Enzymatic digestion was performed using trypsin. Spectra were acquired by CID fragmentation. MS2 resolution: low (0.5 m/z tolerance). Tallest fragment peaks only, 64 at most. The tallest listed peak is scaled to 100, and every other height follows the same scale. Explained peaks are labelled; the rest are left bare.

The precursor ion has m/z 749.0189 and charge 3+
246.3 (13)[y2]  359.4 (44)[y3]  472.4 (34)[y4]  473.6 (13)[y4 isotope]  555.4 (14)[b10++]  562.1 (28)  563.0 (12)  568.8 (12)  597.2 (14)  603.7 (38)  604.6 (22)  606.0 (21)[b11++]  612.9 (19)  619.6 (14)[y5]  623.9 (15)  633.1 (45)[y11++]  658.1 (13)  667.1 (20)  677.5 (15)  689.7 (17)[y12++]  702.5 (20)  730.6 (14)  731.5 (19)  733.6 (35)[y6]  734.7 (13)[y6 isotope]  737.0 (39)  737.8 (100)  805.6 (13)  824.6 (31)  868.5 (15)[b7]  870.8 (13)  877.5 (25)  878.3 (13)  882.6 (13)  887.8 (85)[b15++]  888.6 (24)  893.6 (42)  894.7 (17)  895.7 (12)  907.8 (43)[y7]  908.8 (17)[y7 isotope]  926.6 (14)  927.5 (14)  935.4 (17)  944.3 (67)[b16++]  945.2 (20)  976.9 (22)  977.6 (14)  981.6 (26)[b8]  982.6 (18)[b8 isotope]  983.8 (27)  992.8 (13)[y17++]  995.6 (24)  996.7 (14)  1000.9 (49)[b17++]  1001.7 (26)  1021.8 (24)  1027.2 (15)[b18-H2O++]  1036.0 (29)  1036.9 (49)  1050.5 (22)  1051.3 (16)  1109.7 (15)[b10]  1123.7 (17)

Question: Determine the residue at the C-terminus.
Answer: Arginine (R)

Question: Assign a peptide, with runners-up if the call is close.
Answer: TC[Carbamidomethyl]NVDYDIGATQC[Propionamide]NFILAR
Estimated probability: 90%
Runners-up: -

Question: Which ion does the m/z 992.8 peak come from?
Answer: Identity of m/z 992.8: y17++ - the last 17 residues (NVDYDIGATQCNFILAR), charge 2+.

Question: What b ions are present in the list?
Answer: b7, b8, b10, b11, b15, b16 and b17.

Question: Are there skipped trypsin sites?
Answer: No, none.

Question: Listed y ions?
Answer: y2, y3, y4, y5, y6, y7, y11, y12 and y17.